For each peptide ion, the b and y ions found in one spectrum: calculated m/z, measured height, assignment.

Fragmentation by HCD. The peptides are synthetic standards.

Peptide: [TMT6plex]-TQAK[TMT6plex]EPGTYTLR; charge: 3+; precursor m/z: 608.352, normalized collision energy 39
175.119; 100 = y1+
508.811; 60 = b5++
807.436; 53 = y7+
331.218; 24 = b1+
636.372; 23 = b8++
444.289; 21 = b4++
459.276; 21 = b2+
746.920; 17 = y11++
585.848; 16 = b7++
717.903; 13 = b9++
530.314; 12 = b3+
824.969; 11 = b11++
288.203; 9 = y2+
768.427; 8 = b10++
710.383; 6 = y6+
936.479; 6 = y8+
389.251; 5 = y3+
552.314; 5 = y4+
682.890; 5 = y10++
557.337; 4 = b6++
647.372; 4 = y9++
653.362; 3 = y5+
1016.614; 3 = b5+
1364.774; 2 = y10+
404.222; 1 = y7++

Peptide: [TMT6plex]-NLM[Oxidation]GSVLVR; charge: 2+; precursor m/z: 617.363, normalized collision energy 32
175.119; 100 = y1+
344.213; 44 = b1+
847.455; 29 = b6+
457.297; 23 = b2+
630.393; 23 = y6+
960.539; 23 = b7+
1059.607; 12 = b8+
748.386; 11 = b5+
486.340; 7 = y4+
604.333; 6 = b3+
890.513; 6 = y8+
274.187; 5 = y2+
387.271; 5 = y3+
777.429; 5 = y7+
661.354; 4 = b4+
573.372; 3 = y5+

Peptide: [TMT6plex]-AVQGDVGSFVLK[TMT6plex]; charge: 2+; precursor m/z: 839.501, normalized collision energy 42
301.207; 100 = b1+
700.383; 56 = b5+
376.276; 53 = y1+
400.276; 48 = b2+
489.360; 35 = y2+
528.334; 25 = b3+
588.428; 13 = y3+
943.505; 13 = b8+
879.550; 10 = y6+
799.451; 9 = b6+
856.473; 8 = b7+
1090.573; 8 = b9+
585.356; 6 = b4+
735.497; 6 = y4+
978.619; 6 = y7+
1189.641; 5 = b10+
822.529; 4 = y5+
1150.667; 4 = y9+
1278.725; 2 = y10+
1302.725; 2 = b11+
1093.646; 1 = y8+
1377.794; 1 = y11+

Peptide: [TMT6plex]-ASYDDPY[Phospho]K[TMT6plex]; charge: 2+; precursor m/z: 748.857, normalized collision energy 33
716.358; 100 = y3+
781.357; 88 = b5+
666.330; 30 = b4+
831.385; 15 = y4+
301.207; 12 = b1+
376.276; 10 = y1+
388.239; 7 = b2+
551.303; 4 = b3+
1196.507; 4 = y7+
946.412; 3 = y5+
1109.475; 2 = y6+
619.305; 1 = y2+
1121.439; 1 = b7+

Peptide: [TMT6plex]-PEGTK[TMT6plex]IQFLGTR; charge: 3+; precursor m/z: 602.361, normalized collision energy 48
175.119; 100 = y1+
486.300; 47 = b5++
606.871; 24 = b7++
456.266; 18 = b2+
542.842; 17 = b6++
333.188; 16 = y3+
446.272; 14 = y4+
513.287; 11 = b3+
614.335; 11 = b4+
721.399; 11 = y6+
834.483; 11 = y7+
276.167; 5 = y2+
675.409; 5 = y10++
680.405; 5 = b8++